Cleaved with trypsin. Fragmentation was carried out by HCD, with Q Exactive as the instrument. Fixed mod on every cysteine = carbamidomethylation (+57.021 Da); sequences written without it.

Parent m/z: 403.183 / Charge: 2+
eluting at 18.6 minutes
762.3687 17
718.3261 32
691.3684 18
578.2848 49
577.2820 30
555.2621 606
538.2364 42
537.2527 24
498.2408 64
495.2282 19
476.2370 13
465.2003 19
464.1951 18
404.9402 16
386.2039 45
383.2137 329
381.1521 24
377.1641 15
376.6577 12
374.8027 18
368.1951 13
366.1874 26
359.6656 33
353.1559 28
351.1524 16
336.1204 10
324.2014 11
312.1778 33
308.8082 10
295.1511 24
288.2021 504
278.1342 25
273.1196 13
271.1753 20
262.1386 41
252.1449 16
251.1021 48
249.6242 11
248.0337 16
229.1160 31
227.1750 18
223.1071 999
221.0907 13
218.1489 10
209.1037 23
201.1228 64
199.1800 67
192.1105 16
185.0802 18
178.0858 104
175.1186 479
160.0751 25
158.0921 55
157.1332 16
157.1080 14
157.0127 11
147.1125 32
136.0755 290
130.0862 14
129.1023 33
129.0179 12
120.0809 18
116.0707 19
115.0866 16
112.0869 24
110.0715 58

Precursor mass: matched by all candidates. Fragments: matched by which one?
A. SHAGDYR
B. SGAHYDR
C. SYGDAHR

It is C, SYGDAHR.

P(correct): 0.99
Annotation: 175.1186 is y1; 312.1778 is y2; 383.2137 is y3; 498.2408 is y4; 249.6242 is y4^2+; 555.2621 is y5; 278.1342 is y5^2+; 718.3261 is y6; 359.6656 is y6^2+; 251.1021 is b2; 157.1080 is y1-18; 158.0921 is y1-17; 295.1511 is y2-17; 366.1874 is y3-17; 537.2527 is y5-18; 538.2364 is y5-17; 351.1524 is y6-17^2+; 223.1071 is a2; 209.1037 is internal AH; 221.0907 is internal YG; 336.1204 is internal YGD; 381.1521 is internal GDAH; 110.0715 is Imm-H; 112.0869 is Imm-R-17; 136.0755 is Imm-Y